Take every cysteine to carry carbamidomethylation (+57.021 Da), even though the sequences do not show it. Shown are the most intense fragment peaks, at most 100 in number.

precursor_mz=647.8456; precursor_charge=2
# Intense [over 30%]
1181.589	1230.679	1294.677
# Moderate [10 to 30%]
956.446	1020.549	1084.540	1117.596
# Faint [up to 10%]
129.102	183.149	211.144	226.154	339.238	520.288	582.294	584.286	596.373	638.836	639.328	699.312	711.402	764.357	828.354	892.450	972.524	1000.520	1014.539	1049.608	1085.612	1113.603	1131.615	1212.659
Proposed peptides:
1. LPKKEDRM(ox)VY, 0.99
Molecular formula: C57H95N15O17S
Calculated mass: 1293.6751 Da
Share of listed intensity explained: 78%
Measured neutral mass: 1293.677 Da
Peaks accounted for: 1294.68: p | 1181.59: y9 | 1084.54: y8 | 1117.60: y9-CH4SO | 956.45: y7 | 1020.55: y8-CH4SO | 1113.60: b9 | 892.45: y7-CH4SO | 828.35: y6 | 638.84: p-H2O++ | 1085.61: a9 | 1049.61: b9-CH4SO | 183.15: a2 | 764.36: y6-CH4SO | 339.24: b3 | 699.31: y5 | 211.14: b2 | 639.33: p-NH3++ | 711.40: b6 | 1014.54: b8 | 584.29: y4 | 596.37: b5 | 582.29: y9-H2O++ | 520.29: y4-CH4SO

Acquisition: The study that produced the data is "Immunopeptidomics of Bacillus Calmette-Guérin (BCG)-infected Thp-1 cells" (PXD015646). The study looks for mycobacterial peptides presented by HLA molecules on THP-1 macrophages infected with BCG, to find new tuberculosis vaccine antigens. HLA class I (W6/32) peptides were eluted from infected cells under several conditions (live or heat-killed BCG, with or without IFN-gamma plus anti-IL10, harvested at 1 or 7 days). Each sample was split into two HPLC fraction pools. The sample: organism: Homo sapiens infected with Mycobacterium bovis BCG; strain: THP-1; material: macrophage-like cells (PMA-differentiated); treatment: infection with BCG-GFP; extract: HLA class I-bound peptides (W6/32 immunoprecipitation); fraction: pooled even HPLC fractions. Take into account that no protease digestion was applied to these peptides. Instrument for these spectra: Orbitrap Fusion Lumos.